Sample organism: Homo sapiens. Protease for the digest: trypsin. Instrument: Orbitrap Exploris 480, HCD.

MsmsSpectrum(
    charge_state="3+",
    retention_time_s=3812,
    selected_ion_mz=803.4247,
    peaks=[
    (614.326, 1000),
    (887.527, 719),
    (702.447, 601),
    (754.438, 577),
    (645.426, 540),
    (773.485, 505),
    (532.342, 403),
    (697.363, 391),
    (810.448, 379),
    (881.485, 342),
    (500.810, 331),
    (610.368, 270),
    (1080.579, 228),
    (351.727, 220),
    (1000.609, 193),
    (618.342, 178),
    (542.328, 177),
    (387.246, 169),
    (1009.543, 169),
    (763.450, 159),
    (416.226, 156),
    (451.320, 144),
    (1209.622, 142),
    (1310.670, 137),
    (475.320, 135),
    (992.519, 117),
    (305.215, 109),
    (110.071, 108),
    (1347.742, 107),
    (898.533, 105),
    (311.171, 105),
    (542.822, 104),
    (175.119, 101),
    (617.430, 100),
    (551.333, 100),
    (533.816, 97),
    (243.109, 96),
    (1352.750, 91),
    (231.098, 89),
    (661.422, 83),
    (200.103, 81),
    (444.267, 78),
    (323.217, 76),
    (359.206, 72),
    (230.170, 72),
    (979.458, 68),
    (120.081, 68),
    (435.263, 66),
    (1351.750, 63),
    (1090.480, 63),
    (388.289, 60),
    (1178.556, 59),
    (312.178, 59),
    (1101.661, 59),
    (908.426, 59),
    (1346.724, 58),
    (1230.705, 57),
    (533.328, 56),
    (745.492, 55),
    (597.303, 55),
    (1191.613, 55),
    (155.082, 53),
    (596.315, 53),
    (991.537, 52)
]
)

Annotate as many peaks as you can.
175.119 y1 +R; 359.206 y3 +PS; 416.226 y4 +G; 614.326 y6 +PT; 908.426 y8 +LT[Phospho]; 979.458 y9 +A; 1178.556 y11 +AQ; 475.320 b2 +[TMTpro]-GL; 532.342 b3 +G; 645.426 b4 +L; 702.447 b5 +G; 773.485 b6 +A; 887.527 b7 +N; 1000.609 b8 +L; 1101.661 b9 +T; 1230.705 b10 +E; 200.103 y4-NH3++; 596.315 y6-H2O; 597.303 y6-NH3; 697.363 y7-H3PO4; 810.448 y8-H3PO4; 881.485 y9-H3PO4; 1009.543 y10-H3PO4; 1080.579 y11-H3PO4; 1209.622 y12-H3PO4; 1310.670 y13-H3PO4; 617.430 a4; 745.492 a6; 155.082 internal GP; 231.098 internal TE; 243.109 internal GAN; 305.215 cleaved tag

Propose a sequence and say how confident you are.
[TMTpro]-GLGLGANLTEAQALT[Phospho]PTGPSR
Estimated probability: 99%

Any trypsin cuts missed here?
None.

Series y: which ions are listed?
y1, y3, y4, y6, y8, y9 and y11.

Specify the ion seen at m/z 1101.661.
m/z 1101.661, ion b9, the first 9 residues (GLGLGANLT), charge 1+.